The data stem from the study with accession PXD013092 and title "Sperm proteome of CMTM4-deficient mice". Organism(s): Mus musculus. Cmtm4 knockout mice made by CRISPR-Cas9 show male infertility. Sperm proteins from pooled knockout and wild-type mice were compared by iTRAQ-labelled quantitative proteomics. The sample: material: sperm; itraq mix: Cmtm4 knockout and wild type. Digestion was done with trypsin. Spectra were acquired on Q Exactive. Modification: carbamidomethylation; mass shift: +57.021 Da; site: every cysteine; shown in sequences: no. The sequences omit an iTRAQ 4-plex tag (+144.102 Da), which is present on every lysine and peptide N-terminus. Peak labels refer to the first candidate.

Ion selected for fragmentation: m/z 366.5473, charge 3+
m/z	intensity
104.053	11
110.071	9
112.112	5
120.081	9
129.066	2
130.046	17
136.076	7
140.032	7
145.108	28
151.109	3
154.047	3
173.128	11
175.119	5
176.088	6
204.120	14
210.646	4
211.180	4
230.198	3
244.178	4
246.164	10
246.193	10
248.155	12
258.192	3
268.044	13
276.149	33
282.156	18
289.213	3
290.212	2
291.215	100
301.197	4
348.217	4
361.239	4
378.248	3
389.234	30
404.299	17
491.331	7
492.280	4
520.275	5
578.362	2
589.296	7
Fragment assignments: 104.053 [M immonium], 145.108 [tag ion], 248.155 [a1], 276.149 [b1], 291.215 [y1], 361.239 [a2], 389.234 [b2], 404.299 [y2], 491.331 [y3], 492.280 [a3], 520.275 [b3], 578.362 [y4], 589.296 [b4-H2O]
Candidate peptides:
1. MLMSSIK (0.99)
Modifications: only the fixed ones
Formula: C42[13C]6H88N10[15N]2O12S2
Mass error: -2.5 ppm
Protein: Inositol monophosphatase 1 (Impa1, O55023)
Taxon: Mus musculus
Order not fixed by the main ion series: none